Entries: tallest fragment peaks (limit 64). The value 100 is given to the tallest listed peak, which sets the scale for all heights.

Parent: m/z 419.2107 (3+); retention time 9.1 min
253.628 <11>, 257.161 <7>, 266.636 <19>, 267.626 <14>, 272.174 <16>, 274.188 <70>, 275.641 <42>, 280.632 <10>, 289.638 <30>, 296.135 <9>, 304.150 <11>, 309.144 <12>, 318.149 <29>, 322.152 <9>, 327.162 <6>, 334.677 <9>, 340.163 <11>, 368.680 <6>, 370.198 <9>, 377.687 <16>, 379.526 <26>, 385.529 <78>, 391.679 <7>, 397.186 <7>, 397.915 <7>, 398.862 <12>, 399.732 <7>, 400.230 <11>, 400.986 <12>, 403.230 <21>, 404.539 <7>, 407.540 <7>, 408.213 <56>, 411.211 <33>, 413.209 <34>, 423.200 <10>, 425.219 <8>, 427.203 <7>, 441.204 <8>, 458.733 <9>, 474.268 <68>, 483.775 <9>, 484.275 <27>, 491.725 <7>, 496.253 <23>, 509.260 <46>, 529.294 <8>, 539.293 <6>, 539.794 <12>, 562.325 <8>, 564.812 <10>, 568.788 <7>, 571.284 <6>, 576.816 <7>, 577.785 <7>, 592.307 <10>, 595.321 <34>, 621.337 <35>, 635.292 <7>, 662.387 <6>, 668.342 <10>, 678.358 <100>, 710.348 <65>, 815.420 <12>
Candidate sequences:
  THTTHGFAEVR, probability 99%
PTMs: none; Formula: C54H82N18O17; Calculated monoisotopic mass: 1254.6105 Da; Source protein: General secretion pathway protein L (MXAN_2504, Q1D9F0); Protein's organism: Myxococcus xanthus; Stretches of unproven order: V10-R11
Annotated peaks: 257.16 y2-NH3, 274.19 y2, 280.63 b5-H2O++, 289.64 b5++, 296.14 internal-THG, 309.14 b6-H2O++, 318.15 b6++, 322.15 b3-H2O, 340.16 b3, 385.53 y10+++, 391.68 b7++, 397.19 internal-TTHG, 403.23 y3, 408.21 y7++, 413.21 precursor-H2O+++, 423.20 b4-H2O, 427.20 b8++, 458.73 y8++, 474.27 y4, 491.73 b9++, 509.26 y9++, 568.79 y10-H2O++, 577.79 y10++, 621.34 y5, 635.29 b6, 678.36 y6, 815.42 y7

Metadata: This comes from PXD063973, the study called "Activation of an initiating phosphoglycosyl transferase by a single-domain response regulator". Species of origin: Myxococcus xanthus DK 1622. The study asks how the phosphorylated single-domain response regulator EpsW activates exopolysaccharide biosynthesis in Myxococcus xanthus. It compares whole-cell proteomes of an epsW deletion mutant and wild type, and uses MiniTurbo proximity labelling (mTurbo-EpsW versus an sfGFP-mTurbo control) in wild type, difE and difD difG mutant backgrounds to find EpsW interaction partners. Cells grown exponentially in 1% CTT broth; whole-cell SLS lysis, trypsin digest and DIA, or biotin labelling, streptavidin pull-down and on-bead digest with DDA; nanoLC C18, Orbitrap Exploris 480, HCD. Conditions of this sample: strain: DK1622 background; material: cells. Protease used: trypsin. Fragmentation: HCD; instrument: Orbitrap Exploris 480.